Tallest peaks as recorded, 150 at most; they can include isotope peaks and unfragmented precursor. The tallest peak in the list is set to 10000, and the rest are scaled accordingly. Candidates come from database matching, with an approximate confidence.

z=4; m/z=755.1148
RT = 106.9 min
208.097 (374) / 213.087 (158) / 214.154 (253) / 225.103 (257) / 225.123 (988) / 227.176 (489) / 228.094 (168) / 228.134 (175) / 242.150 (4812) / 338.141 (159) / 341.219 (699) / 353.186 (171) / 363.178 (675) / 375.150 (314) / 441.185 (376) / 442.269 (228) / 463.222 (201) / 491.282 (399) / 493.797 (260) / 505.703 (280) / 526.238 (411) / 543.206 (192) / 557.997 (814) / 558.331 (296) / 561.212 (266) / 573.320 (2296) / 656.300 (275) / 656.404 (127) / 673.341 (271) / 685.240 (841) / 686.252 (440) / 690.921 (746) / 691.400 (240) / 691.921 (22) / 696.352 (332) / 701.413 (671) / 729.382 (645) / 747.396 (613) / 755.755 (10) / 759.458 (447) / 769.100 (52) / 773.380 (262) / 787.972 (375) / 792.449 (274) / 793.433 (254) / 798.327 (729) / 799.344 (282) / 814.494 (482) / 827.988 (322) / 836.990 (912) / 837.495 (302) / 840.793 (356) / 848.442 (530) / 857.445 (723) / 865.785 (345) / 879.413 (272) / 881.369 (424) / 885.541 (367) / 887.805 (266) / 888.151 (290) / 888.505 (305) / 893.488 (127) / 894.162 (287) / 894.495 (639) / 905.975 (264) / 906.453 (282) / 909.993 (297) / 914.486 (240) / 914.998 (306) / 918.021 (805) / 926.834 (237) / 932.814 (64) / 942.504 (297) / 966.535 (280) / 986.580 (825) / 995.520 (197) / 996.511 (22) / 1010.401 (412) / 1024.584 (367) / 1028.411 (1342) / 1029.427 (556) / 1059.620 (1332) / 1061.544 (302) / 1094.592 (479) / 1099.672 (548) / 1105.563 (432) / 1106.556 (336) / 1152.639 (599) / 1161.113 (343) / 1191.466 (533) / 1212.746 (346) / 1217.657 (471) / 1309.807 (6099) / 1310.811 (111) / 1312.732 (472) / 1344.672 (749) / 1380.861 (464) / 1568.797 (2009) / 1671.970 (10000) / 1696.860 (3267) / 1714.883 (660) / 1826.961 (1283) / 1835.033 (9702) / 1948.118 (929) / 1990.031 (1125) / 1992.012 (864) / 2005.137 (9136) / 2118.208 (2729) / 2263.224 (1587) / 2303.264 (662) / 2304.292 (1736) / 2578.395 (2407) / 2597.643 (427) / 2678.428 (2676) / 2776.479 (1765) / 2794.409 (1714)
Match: SHTDDELTEYLQQLGEHQTTSIGSSLK
P(correct): 0.90
Modified residues: none | Explained intensity: 16% | Observed mass: 3016.430 Da
Matched peaks: y16-NH3 1696.860, y15-NH3 1568.797, b9 1028.411, y17 1826.961, y18 1990.031, b6 685.240, y13 1344.672, b7 798.327, y16^2 857.445, y14^2 729.382, b10 1191.466, y16-H2O^2 848.442, b8-H2O 881.369, b9-H2O 1010.401, y5 491.282, b8-H2O^2 441.185, b9-H2O^2 505.703, y8 792.449, y7 691.400, y18^2 995.520, y9 893.488
Likely interfering peptide: IQVTGSEGELGIYPGHAPLLTAIKPGMIR, charge 4, m/z 755.42; its peaks: b2 242.150, b3 341.219, b4 442.269, y5 573.320, y6 701.413, y7 814.494, y9 986.580, y10 1099.672, y11 1212.746, y12 1309.807, y16 1671.970, y17 1835.033, y18 1948.118, y19 2005.137, y22 2304.292, y26 2678.428

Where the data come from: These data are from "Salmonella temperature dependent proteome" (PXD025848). The sample analysed here came from Salmonella enterica subsp. enterica serovar Typhimurium str. 14028S. Conditions of this sample: strain: 14028s (NCTC 12023); genotype: wild type; material: whole cell lysate; treatment: growth temperature 20 °C; medium: LB medium. Proteins were cut into peptides with trypsin. The instrument was Q Exactive.